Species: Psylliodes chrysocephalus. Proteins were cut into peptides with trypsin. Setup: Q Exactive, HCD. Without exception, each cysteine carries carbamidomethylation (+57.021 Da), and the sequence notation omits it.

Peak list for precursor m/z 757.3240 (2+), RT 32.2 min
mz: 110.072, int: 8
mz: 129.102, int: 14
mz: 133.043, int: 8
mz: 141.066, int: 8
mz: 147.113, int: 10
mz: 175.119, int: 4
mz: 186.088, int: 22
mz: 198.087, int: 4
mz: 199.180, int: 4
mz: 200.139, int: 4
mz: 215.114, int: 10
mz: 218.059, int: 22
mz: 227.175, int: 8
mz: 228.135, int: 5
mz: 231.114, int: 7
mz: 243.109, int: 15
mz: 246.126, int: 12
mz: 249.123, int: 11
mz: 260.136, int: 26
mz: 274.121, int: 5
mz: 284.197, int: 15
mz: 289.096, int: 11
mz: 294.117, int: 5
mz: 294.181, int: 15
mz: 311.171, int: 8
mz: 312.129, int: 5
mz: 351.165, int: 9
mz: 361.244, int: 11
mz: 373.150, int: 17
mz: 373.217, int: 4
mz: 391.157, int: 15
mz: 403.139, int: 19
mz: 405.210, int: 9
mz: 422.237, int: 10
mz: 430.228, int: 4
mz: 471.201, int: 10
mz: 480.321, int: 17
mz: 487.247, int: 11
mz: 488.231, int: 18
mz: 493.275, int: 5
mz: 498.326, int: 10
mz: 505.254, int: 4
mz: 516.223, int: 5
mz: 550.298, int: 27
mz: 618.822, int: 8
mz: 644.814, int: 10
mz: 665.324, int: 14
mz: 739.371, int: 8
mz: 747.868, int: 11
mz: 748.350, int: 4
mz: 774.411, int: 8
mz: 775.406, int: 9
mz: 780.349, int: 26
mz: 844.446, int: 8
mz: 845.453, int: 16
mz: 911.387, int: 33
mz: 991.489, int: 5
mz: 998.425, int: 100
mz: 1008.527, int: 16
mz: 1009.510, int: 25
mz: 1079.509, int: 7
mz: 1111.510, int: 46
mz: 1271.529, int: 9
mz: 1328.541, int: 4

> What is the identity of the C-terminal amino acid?
Residue: lysine (K).

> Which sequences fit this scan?
- GGAGCLSMDDGAQFK: very high, 99%

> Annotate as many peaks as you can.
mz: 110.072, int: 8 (none)
mz: 129.102, int: 14 (y1-H2O)
mz: 133.043, int: 8 (imm C(cam))
mz: 141.066, int: 8 (none)
mz: 147.113, int: 10 (y1)
mz: 175.119, int: 4 (none)
mz: 186.088, int: 22 (b3)
mz: 198.087, int: 4 (none)
mz: 199.180, int: 4 (none)
mz: 200.139, int: 4 (none)
mz: 215.114, int: 10 (a4)
mz: 218.059, int: 22 (GC internal)
mz: 227.175, int: 8 (none)
mz: 228.135, int: 5 (none)
mz: 231.114, int: 7 (none)
mz: 243.109, int: 15 (b4)
mz: 246.126, int: 12 (CL-CO internal)
mz: 249.123, int: 11 (none)
mz: 260.136, int: 26 (none)
mz: 274.121, int: 5 (CL internal)
mz: 284.197, int: 15 (none)
mz: 289.096, int: 11 (AGC internal)
mz: 294.117, int: 5 (none)
mz: 294.181, int: 15 (y2)
mz: 311.171, int: 8 (none)
mz: 312.129, int: 5 (none)
mz: 351.165, int: 9 (none)
mz: 361.244, int: 11 (none)
mz: 373.150, int: 17 (none)
mz: 373.217, int: 4 (none)
mz: 391.157, int: 15 (none)
mz: 403.139, int: 19 (b5)
mz: 405.210, int: 9 (y3-NH3)
mz: 422.237, int: 10 (y3)
mz: 430.228, int: 4 (none)
mz: 471.201, int: 10 (none)
mz: 480.321, int: 17 (none)
mz: 487.247, int: 11 (none)
mz: 488.231, int: 18 (a6)
mz: 493.275, int: 5 (y4)
mz: 498.326, int: 10 (none)
mz: 505.254, int: 4 (none)
mz: 516.223, int: 5 (b6)
mz: 550.298, int: 27 (y5)
mz: 618.822, int: 8 (none)
mz: 644.814, int: 10 (none)
mz: 665.324, int: 14 (y6)
mz: 739.371, int: 8 (none)
mz: 747.868, int: 11 (none)
mz: 748.350, int: 4 (none)
mz: 774.411, int: 8 (none)
mz: 775.406, int: 9 (none)
mz: 780.349, int: 26 (y7)
mz: 844.446, int: 8 (none)
mz: 845.453, int: 16 (none)
mz: 911.387, int: 33 (y8)
mz: 991.489, int: 5 (none)
mz: 998.425, int: 100 (y9)
mz: 1008.527, int: 16 (none)
mz: 1009.510, int: 25 (none)
mz: 1079.509, int: 7 (none)
mz: 1111.510, int: 46 (y10)
mz: 1271.529, int: 9 (y11)
mz: 1328.541, int: 4 (none)

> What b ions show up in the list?
b3, b4, b5 and b6.